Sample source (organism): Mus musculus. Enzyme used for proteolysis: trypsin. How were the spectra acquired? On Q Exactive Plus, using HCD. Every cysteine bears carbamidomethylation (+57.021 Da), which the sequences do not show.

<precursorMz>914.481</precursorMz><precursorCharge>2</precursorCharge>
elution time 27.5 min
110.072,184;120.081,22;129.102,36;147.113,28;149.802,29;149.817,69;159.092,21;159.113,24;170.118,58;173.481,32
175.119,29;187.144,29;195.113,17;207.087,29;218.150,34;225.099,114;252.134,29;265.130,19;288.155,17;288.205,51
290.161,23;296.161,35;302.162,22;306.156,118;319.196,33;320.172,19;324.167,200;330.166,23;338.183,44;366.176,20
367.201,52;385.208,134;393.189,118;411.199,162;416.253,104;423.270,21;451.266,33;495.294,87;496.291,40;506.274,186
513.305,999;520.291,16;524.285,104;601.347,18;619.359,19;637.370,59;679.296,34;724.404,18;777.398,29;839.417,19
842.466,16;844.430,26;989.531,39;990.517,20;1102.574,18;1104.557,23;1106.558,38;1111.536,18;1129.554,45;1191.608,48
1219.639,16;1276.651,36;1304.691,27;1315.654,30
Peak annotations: 147.113 -> y1+ | 218.150 -> y2+ | 319.196 -> y3+ | 416.253 -> y4+ | 513.305 -> y5+ | 842.466 -> y7+ | 989.531 -> y8+ | 1104.557 -> y9+ | 1191.608 -> y10+ | 1304.691 -> y11+ | 324.167 -> b3+ | 411.199 -> b4+ | 524.285 -> b5+ | 637.370 -> b6+ | 724.404 -> b7+ | 839.417 -> b8+ | 1315.654 -> b11+ | 129.102 -> y1-H2O+ | 495.294 -> y5-H2O+ | 306.156 -> b3-H2O+ | 393.189 -> b4-H2O+ | 506.274 -> b5-H2O+ | 619.359 -> b6-H2O+ | 159.113 -> a2+ | 496.291 -> a5+ | 195.113 -> int PP | 207.087 -> int HS-H2O | 225.099 -> int HS | 296.161 -> int PPT | 320.172 -> int HSL-H2O | 330.166 -> int K[hydroxyisobutyryl]D | 338.183 -> int HSL | 367.201 -> int PPTA | 451.266 -> int HSLI | 110.072 -> H immonium | 120.081 -> F immonium
Potential peptides:
1) SVHSLISDFK[hydroxyisobutyryl]DPPTAK, probability 0.90
Mods: hydroxyisobutyrylation on K10; Share of listed intensity explained: 77%; Protein match: Syntaxin-binding protein 1 (Stxbp1, O08599); Location: 83-98; Measured neutral mass: 1826.947 Da; Residues whose order the peaks leave open: S1-H3, K10-D11